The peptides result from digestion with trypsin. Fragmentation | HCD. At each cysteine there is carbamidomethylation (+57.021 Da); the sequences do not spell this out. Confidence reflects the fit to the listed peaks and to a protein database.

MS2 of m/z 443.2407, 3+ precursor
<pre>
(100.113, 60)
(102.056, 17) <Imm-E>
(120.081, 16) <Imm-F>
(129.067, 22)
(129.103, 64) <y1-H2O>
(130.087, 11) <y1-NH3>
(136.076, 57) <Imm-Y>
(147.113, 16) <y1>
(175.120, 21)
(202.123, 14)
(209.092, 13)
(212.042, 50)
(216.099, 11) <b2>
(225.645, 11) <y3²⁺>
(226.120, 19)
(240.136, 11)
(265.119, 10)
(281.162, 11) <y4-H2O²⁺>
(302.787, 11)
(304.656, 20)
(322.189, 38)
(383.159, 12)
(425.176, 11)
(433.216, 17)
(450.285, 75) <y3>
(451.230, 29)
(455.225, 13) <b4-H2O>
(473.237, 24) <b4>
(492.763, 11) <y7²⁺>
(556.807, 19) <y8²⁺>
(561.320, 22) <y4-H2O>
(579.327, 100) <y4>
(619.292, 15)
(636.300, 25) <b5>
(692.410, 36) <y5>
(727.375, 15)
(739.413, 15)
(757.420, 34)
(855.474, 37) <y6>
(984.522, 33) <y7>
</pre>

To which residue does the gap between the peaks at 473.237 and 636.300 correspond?
Peak-to-peak difference 163.063; matches tyrosine (Y), residue mass 163.063.

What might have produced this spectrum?
TNKEYLEFRK
Certainty: confident

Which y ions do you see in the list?
y1, y3, y4, y5, y6, y7 and y8.

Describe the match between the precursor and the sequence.
Expected m/z 443.2383; deviation +5.3 ppm.

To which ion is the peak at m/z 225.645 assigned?
m/z 225.645 corresponds to y3²⁺, i.e. the last 3 residues (FRK), charge 2+.